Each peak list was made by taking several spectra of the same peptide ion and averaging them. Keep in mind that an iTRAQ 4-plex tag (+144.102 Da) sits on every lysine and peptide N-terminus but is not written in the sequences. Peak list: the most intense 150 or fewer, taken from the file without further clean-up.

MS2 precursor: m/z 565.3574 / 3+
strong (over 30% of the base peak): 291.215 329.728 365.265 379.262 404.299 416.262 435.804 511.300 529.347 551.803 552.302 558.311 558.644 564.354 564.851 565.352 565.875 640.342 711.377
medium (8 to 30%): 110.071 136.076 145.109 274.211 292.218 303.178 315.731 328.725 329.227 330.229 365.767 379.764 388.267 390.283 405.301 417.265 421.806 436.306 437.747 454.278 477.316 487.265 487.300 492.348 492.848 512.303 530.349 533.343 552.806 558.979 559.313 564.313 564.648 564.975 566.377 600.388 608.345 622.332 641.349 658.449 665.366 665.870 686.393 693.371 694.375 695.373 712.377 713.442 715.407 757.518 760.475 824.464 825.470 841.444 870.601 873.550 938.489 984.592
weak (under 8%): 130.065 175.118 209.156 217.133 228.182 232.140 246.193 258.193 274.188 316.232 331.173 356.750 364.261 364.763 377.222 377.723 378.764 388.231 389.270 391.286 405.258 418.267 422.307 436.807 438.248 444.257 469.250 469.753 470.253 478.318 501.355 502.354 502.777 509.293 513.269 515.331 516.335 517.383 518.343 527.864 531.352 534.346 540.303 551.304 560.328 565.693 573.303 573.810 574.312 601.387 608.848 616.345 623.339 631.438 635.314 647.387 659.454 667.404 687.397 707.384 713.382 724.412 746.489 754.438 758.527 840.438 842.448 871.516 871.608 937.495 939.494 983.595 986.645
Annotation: 291.215 [y1]; 329.728 [b3^2]; 565.352 [p^3]; 511.300 [y3]; 711.377 [y5]; 379.262 [b4^2]; 435.804 [b5^2]; 640.342 [y4]; 757.518 [b4]; 658.449 [b3]; 330.229 [b3^2 isotope]; 824.464 [y6]; 145.109 [intact tag]; 693.371 [y5-H2O]; 622.332 [y4-H2O]; 454.278 [y2]; 870.601 [b5]; 379.764 [b4^2 isotope]; 712.377 [y5 isotope]; 292.218 [y1 isotope]; 512.303 [y3 isotope]; 436.306 [b5^2 isotope]; 492.348 [b6^2]; 825.470 [y6 isotope]; 492.848 [b6^2 isotope]; 641.349 [y4 isotope]; 136.076 [imm. Y]; 623.339 [y4-H2O isotope]; 758.527 [b4 isotope]; 527.864 [b7^2]; 565.693 [p^3 isotope]; 871.608 [b5 isotope]; 209.156 [b1^2]; 659.454 [b3 isotope]; 274.188 [y1-NH3]; 713.382 [y5 2nd isotope]; 436.807 [b5^2 2nd isotope]
Proposed peptide: KLQVLIAEGYK (confidence 99%)
Modified residues: only the fixed ones
Molecular formula: C71[13C]9H136N17[15N]3O19
Theoretical neutral mass: 1693.0504 Da
Bond coverage: 9 of 10
From protein: Surface protein P113 (P113, Q8ILP3)
Taxon: Plasmodium falciparum

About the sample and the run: The biological material was derived from Plasmodium falciparum. Peptides were fragmented with HCD.